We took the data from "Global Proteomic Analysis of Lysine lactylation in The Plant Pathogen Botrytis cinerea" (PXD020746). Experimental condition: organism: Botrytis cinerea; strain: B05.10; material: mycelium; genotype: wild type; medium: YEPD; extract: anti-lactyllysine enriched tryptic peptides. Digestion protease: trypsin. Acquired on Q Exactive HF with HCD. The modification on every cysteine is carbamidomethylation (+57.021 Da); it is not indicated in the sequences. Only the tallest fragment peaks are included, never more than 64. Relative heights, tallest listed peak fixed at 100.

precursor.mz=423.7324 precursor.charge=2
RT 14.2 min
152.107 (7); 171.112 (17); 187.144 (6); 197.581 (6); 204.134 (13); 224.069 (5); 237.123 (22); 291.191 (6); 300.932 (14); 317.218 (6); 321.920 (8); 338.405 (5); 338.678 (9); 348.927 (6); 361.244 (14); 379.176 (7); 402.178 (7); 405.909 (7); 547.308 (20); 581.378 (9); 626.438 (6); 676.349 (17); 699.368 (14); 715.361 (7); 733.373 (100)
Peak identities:
361.244 → y2 +K[+86.0368]K
547.308 → y4 +GE
676.349 → y5 +E
338.678 → y5 2+
733.373 → y6 +G
171.112 → b2 +LG
715.361 → y6-H2O
Putative IDs:
#1 LGEGEK[+86.0368]K (confidence 75%)
#2 LGEGEKK[+86.0368] (confidence 15%)
Precursor neutral mass: 845.450 Da